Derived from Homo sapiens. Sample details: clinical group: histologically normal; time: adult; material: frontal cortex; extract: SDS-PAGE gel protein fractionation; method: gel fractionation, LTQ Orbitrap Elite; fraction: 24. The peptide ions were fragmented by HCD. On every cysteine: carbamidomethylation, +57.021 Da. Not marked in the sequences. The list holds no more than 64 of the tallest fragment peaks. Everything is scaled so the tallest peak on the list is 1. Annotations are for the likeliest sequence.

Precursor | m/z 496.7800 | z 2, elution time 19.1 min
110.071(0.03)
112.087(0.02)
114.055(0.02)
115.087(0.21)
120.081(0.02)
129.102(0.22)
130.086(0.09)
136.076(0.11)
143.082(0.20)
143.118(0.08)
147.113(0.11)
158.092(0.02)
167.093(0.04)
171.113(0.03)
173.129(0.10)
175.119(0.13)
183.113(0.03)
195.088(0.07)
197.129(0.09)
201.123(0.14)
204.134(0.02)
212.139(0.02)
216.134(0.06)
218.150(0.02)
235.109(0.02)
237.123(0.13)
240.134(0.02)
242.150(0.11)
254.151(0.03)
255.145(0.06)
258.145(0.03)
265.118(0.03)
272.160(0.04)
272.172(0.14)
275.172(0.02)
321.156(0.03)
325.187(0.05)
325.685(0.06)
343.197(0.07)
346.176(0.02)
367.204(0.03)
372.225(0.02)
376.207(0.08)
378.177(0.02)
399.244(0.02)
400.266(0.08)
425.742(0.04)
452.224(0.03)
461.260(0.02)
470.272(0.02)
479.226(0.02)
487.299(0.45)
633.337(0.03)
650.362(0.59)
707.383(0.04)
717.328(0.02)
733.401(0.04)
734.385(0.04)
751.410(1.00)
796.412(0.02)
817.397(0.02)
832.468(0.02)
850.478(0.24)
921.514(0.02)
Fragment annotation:
175.119,y1 +R
272.172,y2 +P
400.266,y3 +K
487.299,y4 +S
650.362,y5 +Y
325.685,y5++
751.410,y6 +T
376.207,y6++
850.478,y7 +V
425.742,y7++
921.514,y8 +A
461.260,y8++
143.082,b2 +AA
242.150,b3 +V
343.197,b4 +T
158.092,y1-NH3
255.145,y2-NH3
470.272,y4-NH3
633.337,y5-NH3
733.401,y6-H2O
734.385,y6-NH3
367.204,y6-H2O++
832.468,y7-H2O
325.187,b4-H2O
115.087,a2
143.118,int. AV-CO
171.113,int. AV
173.129,int. VT-CO
183.113,int. VT-H2O
201.123,int. VT
216.134,int. SK
237.123,int. TY-CO
254.151,int. AVT-H2O
265.118,int. TY
272.160,int. AVT
112.087,R-NH3 immonium
136.076,Y immonium
Peptide matches:
* AAVTYSKPR (99%)
Calculated monoisotopic mass: 991.5451 Da; Backbone bonds with an ion: 8 of 8; Source protein: ATP synthase F(0) complex subunit g, mitochondrial (ATP5MG, O75964); Position in protein: 18-26; Neutral mass: 991.545 Da; Order not shown by the fragments: none